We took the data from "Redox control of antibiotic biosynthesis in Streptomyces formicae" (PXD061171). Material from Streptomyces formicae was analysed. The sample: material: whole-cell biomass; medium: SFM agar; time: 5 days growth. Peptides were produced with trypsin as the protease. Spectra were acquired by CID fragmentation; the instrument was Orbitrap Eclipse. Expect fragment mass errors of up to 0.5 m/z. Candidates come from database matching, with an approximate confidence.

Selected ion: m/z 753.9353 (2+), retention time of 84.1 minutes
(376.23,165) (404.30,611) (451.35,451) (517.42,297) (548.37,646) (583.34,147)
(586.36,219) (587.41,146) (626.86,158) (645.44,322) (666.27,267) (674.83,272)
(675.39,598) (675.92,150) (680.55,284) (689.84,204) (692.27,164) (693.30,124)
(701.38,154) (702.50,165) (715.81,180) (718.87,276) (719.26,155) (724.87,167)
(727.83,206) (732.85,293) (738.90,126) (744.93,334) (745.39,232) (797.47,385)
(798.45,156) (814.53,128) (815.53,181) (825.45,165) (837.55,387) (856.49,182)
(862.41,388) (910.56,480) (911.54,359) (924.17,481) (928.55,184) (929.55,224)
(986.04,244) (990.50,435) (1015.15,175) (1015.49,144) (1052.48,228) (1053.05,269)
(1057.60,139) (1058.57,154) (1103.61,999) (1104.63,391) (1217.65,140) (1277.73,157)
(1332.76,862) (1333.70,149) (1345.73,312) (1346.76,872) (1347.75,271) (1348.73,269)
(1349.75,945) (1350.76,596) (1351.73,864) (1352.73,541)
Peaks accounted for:
- 692.27: y6
- 862.41: y8
- 990.50: y9
- 1103.61: y10
- 404.30: b1
- 517.42: b2
- 645.44: b3
- 702.50: b4
- 815.53: b5
- 1217.65: b9
- 1332.76: b10
- 376.23: a1
- 744.93: precursor-H2O²⁺
- 1333.70: b10 13C
Interpretation: [+304.2071]-VIQGLSMAIDR, probability 0.99
Modifications: a TMTpro tag on the N-terminus; Calculated monoisotopic mass: 1505.8560 Da; Precursor error: +0.0 ppm; Backbone bonds with an ion: 7 of 10; Observed mass: 1505.856 Da